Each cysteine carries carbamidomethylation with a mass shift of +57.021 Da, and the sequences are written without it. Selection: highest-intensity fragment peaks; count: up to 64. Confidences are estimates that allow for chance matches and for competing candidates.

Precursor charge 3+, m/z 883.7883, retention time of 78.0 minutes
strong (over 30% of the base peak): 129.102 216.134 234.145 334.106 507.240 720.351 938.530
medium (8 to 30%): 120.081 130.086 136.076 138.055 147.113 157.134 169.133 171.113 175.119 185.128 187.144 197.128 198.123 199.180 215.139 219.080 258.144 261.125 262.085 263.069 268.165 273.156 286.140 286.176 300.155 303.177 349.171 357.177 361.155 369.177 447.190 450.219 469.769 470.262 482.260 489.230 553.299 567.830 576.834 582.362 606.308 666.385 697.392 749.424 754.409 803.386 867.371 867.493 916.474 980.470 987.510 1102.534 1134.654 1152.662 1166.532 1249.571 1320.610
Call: LGSKPVDGLALTLAM[Oxidation]DALM[Oxidation]NVGTDSK [near certain]
PTMs: oxidation on M15 and oxidation on M19
Chemical formula: C112H193N29O40S2
Calculated monoisotopic mass: 2648.3401 Da
Precursor mass error: +1.1 ppm
Explained intensity: 88%
Backbone bonds with an ion: 17 of 25
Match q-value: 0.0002
Taxon: Treponema denticola
Measured neutral mass: 2648.343 Da
Order not fixed by the main ion series: L1-G2, K4-V6, L11-T12, L13-M15, D16-A17, L18-M19
Fragment matches:
mz,ion
129.102,y1-H2O
130.086,y1-NH3
147.113,y1
157.134,LA-CO internal
169.133,PV-CO internal
171.113,b2
185.128,LA internal
187.144,LT-CO internal
197.128,PV internal
215.139,LT internal
216.134,y2-H2O
219.080,AM[Oxidation] internal
234.145,y2
258.144,b3
261.125,LM[Oxidation] internal
262.085,M[Oxidation]N internal
263.069,M[Oxidation]D internal
268.165,ALT-H2O internal
273.156,GSK internal
286.140,DGL internal
286.176,ALT internal
300.155,DAL internal
334.106,AM[Oxidation]D internal
349.171,y3
357.177,DGLA internal
361.155,M[Oxidation]NV internal
369.177,PVDG internal
447.190,LAM[Oxidation]D internal
450.219,y4
469.769,b10++
482.260,PVDGL internal
489.230,y5-H2O
507.240,y5
553.299,PVDGLA internal
567.830,b12-H2O++
576.834,b12++
582.362,b6
606.308,y6
697.392,b7
720.351,y7
754.409,b8
803.386,y8-CH4SO
867.493,b9
916.474,y9-CH4SO
938.530,b10
980.470,y9
987.510,y10-CH4SO
1102.534,y11-CH4SO
1134.654,b12-H2O
1152.662,b12
1166.532,y11
1249.571,y12-CH4SO
1320.610,y13-CH4SO

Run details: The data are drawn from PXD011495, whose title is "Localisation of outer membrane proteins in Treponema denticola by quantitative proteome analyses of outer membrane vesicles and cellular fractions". The biological source of the sample is Treponema denticola ATCC 35405. Sample conditions: strain: ATCC 35405. Digestion was done with trypsin. Analysis was carried out on Q Exactive.